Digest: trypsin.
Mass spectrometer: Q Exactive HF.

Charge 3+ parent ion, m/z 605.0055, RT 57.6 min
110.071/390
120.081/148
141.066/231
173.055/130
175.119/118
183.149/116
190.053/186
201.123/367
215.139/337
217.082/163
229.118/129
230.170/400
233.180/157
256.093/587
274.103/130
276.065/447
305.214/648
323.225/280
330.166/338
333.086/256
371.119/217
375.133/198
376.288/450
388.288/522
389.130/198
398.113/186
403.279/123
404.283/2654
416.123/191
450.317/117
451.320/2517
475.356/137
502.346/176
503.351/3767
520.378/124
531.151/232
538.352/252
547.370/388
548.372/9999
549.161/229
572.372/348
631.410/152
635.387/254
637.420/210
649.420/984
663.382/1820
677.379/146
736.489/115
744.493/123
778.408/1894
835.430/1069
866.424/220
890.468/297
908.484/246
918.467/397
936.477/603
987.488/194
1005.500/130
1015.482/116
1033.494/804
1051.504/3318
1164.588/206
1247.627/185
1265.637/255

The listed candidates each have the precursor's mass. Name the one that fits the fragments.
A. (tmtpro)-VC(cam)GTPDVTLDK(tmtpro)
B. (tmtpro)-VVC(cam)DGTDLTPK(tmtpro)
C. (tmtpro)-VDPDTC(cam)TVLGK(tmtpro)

B, i.e. (tmtpro)-VVC(cam)DGTDLTPK(tmtpro). Totals of matched b and y ions: 2 for A, 12 for B and 2 for C.

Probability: 0.99
Ions assigned: 173.055: int. DG, 201.123: int. DL-CO, 215.139: int. LT, 217.082: int. TD, 229.118: int. DL, 256.093: int. DGT-H2O, 274.103: int. DGT, 276.065: int. C(cam)D, 305.214: tag ion, 330.166: int. TDL, 333.086: int. C(cam)DG, 375.133: int. VC(cam)D, 376.288: a1, 389.130: int. DGTD, 404.283: b1, 451.320: y1, 475.356: a2, 503.351: b2, 548.372: y2, 631.410: y3-H2O, 635.387: a3, 649.420: y3, 663.382: b3, 744.493: y4-H2O, 778.408: b4, 835.430: b5, 908.484: a6, 918.467: b6-H2O, 936.477: b6, 1033.494: b7-H2O, 1051.504: b7, 1164.588: b8, 1247.627: b9-H2O, 1265.637: b9